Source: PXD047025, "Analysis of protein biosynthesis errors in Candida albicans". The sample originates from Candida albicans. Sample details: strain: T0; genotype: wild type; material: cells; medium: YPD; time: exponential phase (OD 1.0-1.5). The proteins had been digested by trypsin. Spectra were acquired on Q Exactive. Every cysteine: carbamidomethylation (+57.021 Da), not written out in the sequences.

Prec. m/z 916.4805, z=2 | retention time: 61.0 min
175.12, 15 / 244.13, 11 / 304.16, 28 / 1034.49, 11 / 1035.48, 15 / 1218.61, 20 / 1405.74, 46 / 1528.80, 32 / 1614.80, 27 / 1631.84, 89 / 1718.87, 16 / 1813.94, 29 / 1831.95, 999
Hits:
1. LSPEGIAIYAERVEER - probable, 90%
Calculated monoisotopic mass: 1830.9476 Da; Error: -0.6 ppm; Backbone bonds with an ion: 5 of 15; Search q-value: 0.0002; Protein: Small ribosomal subunit protein uS3 (RPS3, A0A1D8PSV5); Precursor neutral mass: 1830.946 Da; Residues whose order the peaks leave open: P3-E4, G5-E14
Peak assignments:
ion	m/z
y1	175.12
y2	304.16
y8-NH3	1034.49
y10-NH3	1218.61
y12	1405.74
b14	1528.80
y14	1631.84
y15	1718.87
precursor	1831.95